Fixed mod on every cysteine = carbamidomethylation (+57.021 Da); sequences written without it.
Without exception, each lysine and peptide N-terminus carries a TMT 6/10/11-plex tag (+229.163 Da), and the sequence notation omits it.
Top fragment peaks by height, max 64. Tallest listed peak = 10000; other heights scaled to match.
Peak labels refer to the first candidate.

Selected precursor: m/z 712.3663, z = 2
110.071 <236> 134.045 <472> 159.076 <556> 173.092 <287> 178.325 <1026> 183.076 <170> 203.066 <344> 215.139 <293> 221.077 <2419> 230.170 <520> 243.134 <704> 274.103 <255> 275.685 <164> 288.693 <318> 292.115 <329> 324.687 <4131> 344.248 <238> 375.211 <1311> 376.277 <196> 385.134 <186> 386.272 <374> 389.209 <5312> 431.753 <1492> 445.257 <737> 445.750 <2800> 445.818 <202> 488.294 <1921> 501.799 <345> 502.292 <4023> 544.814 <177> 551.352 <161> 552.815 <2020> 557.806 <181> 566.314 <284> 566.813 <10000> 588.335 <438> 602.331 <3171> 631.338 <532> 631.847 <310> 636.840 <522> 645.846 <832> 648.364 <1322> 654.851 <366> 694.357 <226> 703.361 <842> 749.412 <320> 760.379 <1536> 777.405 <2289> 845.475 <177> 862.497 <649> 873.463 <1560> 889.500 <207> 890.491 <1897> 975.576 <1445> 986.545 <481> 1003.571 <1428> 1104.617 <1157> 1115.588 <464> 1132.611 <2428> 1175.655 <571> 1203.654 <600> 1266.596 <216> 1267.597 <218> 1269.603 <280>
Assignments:
ion	m/z
y1	134.045
internal-AS	159.076
y2-18	203.066
internal-EI-28	215.139
y2	221.077
tag ion	230.170
internal-EI	243.134
y3-18	274.103
y3	292.115
b1	386.272
b5^2	445.750
b6^2	502.292
b7-18^2	557.806
b7^2	566.813
b8^2	602.331
b3-17	631.338
b9-18^2	636.840
b9^2	645.846
b3	648.364
p-18^2	703.361
a4	749.412
b4-17	760.379
b4	777.405
a5	862.497
b5-17	873.463
b5	890.491
a6	975.576
b6-17	986.545
b6	1003.571
a7	1104.617
b7-17	1115.588
b7	1132.611
a8	1175.655
b8	1203.654
Ranking: {"RFDEILEASD": "99%"}
Molecular formula: C59[13C]4H99N14[15N]O22
Precursor error: -0.9 ppm
Source protein: Pyruvate kinase PKM (PKM, P14618)
Position in protein: 279-288
Protein's organism: Homo sapiens
Observed mass: 1422.718 Da
Cleavage: one end was not made by the enzyme
Residues the ladder does not order: F2-D3

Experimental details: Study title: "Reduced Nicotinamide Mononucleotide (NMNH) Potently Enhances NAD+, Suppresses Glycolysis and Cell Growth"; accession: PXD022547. Sample source (organism): Homo sapiens. Experimental condition: material: cultured cells. Digestion protease: trypsin. Acquired on Orbitrap Fusion Lumos with HCD.